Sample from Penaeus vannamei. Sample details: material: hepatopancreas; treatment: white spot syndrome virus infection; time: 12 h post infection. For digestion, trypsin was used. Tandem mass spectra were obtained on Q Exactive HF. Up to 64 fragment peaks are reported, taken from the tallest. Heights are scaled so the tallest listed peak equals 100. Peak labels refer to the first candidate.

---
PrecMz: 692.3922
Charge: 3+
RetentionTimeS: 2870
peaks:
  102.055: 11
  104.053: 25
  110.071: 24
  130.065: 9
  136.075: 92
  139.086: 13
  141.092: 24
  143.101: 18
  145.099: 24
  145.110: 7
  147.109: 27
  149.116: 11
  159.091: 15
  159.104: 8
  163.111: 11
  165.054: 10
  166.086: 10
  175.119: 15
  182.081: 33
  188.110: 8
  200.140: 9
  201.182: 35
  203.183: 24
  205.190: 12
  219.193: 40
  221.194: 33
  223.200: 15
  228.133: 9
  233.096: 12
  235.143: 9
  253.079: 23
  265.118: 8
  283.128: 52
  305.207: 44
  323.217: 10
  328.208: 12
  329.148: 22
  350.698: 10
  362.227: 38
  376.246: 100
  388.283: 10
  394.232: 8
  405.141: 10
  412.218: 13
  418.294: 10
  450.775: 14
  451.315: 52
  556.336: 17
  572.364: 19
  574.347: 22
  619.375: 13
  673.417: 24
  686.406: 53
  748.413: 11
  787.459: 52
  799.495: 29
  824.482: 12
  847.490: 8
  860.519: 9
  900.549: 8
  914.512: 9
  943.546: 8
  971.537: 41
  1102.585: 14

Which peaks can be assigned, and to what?
b1 at 376.246 | Imm-Y at 136.075 | b5 at 787.459 | b4 at 673.417 | b3 at 574.347 | y2 at 329.148 | b3-H2O at 556.336 | internal PTVN at 412.218 | b10++ at 824.482 | internal EADK[+304.2054] at 748.413 | Imm-E at 102.055 | y1 at 166.086 | y4 at 860.519 | b6 at 900.549

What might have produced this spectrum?
[+304.2054]-APTVNIEADK[+304.2054]VYF
Assignment confidence: 99%

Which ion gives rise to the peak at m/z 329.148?
Assignment for m/z 329.148: y2, i.e. the last 2 residues (YF), charge 1+.

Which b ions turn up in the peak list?
b1, b3, b4, b5, b6 and b10.

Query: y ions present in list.
y1, y2 and y4.

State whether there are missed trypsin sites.
The enzyme failed to cut after K10, giving a count of 1.